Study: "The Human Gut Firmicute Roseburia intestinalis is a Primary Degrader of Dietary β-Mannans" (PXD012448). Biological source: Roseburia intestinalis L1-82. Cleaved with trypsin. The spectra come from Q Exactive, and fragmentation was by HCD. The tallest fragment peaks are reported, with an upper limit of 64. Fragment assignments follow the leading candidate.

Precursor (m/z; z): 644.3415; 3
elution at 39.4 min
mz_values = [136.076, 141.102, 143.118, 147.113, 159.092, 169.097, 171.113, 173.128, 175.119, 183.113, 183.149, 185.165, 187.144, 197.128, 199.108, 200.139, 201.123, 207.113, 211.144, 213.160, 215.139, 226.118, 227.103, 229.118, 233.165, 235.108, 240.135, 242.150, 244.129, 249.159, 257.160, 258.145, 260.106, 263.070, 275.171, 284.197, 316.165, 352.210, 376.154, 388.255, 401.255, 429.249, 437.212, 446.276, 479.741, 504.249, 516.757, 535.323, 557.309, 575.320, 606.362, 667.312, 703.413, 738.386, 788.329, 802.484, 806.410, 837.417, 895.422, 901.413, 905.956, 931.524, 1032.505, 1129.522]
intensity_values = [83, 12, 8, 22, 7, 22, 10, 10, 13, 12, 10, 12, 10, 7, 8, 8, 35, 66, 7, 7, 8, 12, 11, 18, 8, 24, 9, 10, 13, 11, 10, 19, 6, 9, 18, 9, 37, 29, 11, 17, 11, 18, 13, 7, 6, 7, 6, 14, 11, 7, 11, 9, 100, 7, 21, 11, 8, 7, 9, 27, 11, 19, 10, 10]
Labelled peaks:
| m/z | ion |
|---|---|
| 147.113 | y1 |
| 275.171 | y2 |
| 388.255 | y3 |
| 535.323 | y4 |
| 606.362 | y5 |
| 703.413 | y6 |
| 352.210 | y6++ |
| 802.484 | y7 |
| 931.524 | y8 |
| 235.108 | b2 |
| 788.329 | b6 |
| 901.413 | b7 |
| 1129.522 | b9 |
| 257.160 | y2-H2O |
| 258.145 | y2-NH3 |
| 837.417 | b7-CH4SO |
| 207.113 | a2 |
| 141.102 | PA-CO internal |
| 169.097 | PA internal |
| 185.165 | LV-CO internal |
| 197.128 | VP internal |
| 201.123 | VE-CO internal |
| 213.160 | LV internal |
| 229.118 | VE internal |
| 242.150 | LQ internal |
| 244.129 | KD internal |
| 263.070 | DM[+15.9949] internal |
| 316.165 | PAF internal |
| 376.154 | DM[+15.9949]L internal |
| 429.249 | PAFL internal |
| 504.249 | KDM[+15.9949]L internal |
| 557.309 | PAFLQ internal |
| 136.076 | imm Y |
Putative peptide: AYYKDM[+15.9949]LVEVPAFLQK
Chance of being right: 99%
Elemental formula: C91H139N19O25S | Calculated mass: 1929.9910 Da | Mass error: +6.0 ppm | Matched intensity: 72% | Bonds covered: 11 of 15 | Neutral mass: 1930.003 Da